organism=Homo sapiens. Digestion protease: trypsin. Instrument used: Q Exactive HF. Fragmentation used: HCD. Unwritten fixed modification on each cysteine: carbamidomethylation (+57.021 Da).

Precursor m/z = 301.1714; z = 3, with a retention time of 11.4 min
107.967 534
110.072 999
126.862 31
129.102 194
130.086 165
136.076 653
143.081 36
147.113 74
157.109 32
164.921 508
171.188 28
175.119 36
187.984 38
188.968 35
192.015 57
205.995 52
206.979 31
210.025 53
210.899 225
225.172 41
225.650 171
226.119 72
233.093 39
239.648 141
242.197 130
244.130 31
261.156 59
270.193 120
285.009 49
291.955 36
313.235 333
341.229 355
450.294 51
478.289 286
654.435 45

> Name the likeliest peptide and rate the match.
RLAHYNK
P(correct): 99%

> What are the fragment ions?
110.072 -> H immonium; 129.102 -> y1-H2O; 130.086 -> y1-NH3; 136.076 -> Y immonium; 147.113 -> y1; 239.648 -> b4²⁺; 242.197 -> a2; 244.130 -> y2-NH3; 261.156 -> y2; 270.193 -> b2; 313.235 -> a3; 341.229 -> b3; 450.294 -> a4; 478.289 -> b4

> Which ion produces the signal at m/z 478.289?
For m/z 478.289, the assignment is b4: the first 4 residues (RLAH), charge 1+.

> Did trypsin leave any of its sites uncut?
Cleavage did not occur after R1; the total is 1.